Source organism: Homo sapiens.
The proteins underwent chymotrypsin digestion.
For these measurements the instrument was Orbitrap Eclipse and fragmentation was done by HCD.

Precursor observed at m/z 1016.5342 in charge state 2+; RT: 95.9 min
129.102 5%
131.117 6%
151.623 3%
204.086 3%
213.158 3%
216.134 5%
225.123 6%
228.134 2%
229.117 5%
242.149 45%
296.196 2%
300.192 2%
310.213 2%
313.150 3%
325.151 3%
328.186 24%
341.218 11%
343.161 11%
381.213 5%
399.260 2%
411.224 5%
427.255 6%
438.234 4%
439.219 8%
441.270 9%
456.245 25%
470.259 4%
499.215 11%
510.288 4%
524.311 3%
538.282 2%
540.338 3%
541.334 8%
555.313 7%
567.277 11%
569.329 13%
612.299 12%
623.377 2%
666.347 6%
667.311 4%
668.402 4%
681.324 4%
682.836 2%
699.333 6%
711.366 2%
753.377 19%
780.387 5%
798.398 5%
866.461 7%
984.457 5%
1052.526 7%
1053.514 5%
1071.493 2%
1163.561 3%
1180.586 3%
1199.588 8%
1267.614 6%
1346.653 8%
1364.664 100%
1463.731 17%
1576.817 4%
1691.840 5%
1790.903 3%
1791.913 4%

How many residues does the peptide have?
Residue count: 19.

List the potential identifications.
LQVDIVPSQGEISVGESKF [almost certain]

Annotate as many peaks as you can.
y_3	381.213
y_5	567.277
y_6	666.347
y_7	753.377
y_8	866.461
y_10	1052.526
y_11	1180.586
y_12	1267.614
y_13	1364.664
y_13++	682.836
y_14	1463.731
y_15	1576.817
y_16	1691.840
y_17	1790.903
b_2	242.149
b_3	341.218
b_4	456.245
b_5	569.329
b_6	668.402
y_11-NH3	1163.561
y_13-H2O	1346.653
b_2-NH3	225.123
b_4-H2O	438.234
b_4-NH3	439.219
a_5	541.334
int. IV	213.158
int. SK	216.134
int. QV	228.134
int. DI	229.117
int. ISV	300.192
int. IVP	310.213
int. PSQ	313.150
int. VDI	328.186
int. QVD	343.161
int. VDIV	427.255
int. PSQGE	499.215
int. PSQGEI	612.299
y_17 iso1	1791.913

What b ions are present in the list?
b2, b3, b4, b5 and b6.

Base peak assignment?
The signal at m/z 1364.664 is annotated y_13: the last 13 residues (PSQGEISVGESKF), charge 1+.

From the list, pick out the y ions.
y3, y5, y6, y7, y8, y10, y11, y12, y13, y14, y15, y16 and y17.